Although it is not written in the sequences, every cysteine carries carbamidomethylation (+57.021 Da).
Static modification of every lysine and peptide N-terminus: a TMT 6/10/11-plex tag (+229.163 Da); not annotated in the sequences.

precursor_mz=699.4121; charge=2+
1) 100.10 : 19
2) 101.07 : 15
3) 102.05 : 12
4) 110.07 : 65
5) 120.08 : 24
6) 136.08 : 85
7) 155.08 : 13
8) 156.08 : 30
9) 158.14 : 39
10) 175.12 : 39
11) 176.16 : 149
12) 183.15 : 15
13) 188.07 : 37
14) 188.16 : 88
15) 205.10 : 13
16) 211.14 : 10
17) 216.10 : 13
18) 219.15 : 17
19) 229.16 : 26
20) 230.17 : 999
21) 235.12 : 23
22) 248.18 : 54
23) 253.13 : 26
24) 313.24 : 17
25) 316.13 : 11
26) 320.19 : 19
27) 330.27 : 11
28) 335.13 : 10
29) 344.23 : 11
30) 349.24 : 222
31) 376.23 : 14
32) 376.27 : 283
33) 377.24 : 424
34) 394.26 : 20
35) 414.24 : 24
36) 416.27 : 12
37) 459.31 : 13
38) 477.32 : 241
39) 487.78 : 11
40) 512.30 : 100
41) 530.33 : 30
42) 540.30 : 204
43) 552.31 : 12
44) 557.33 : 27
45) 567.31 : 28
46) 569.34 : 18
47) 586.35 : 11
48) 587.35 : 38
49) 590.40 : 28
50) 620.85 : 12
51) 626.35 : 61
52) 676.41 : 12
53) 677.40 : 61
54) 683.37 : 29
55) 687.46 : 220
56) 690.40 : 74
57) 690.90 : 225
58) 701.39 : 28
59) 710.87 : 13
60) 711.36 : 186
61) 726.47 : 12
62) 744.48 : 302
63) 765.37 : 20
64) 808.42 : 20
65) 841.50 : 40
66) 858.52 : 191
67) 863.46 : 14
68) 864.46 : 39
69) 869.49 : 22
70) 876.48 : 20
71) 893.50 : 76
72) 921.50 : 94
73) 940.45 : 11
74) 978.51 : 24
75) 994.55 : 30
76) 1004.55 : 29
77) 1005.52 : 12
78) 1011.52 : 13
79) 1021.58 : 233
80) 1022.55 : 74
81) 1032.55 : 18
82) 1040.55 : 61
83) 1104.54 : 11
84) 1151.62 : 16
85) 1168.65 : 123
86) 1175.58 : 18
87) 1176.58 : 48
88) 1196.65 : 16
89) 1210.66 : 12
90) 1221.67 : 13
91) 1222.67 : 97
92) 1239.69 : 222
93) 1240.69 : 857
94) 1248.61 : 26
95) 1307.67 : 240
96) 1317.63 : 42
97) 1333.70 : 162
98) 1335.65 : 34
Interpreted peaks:
y1	376.27
y2	477.32
y3	590.40
y4	687.46
y4(2+)	344.23
y5	744.48
y6	858.52
y7	1021.58
b1	377.24
b2	540.30
b4	711.36
b5	808.42
b6	921.50
b7	1022.55
y2-H2O	459.31
y5-H2O	726.47
y6-NH3	841.50
b7-NH3	1005.52
a1	349.24
a2	512.30
a3	626.35
a4	683.37
a6	893.50
a7	994.55
prec-H2O(2+)	690.40
prec-NH3(2+)	690.90
int(GP)	155.08
int(PL-CO)	183.15
int(PL)	211.14
int(YNG)	335.13
imm F	120.08
imm Y	136.08
cleaved tag	230.17
Possible peptides:
- FYNGPLTK (confidence 99%)
Molecular formula: C61[13C]8H106N12[15N]2O16; Theoretical neutral mass: 1396.8120 Da; Error: -1.7 ppm; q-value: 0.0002; Protein match: Uncharacterized protein (NEMVEDRAFT_v1g243369, A7S7F4); Location: 104-111

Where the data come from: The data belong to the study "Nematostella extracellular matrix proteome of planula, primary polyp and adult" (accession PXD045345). Sampled organism(s): Nematostella vectensis. The sample: material: decellularized mesoglea (extracellular matrix). Proteins were cut into peptides with trypsin. These spectra were measured on Q Exactive.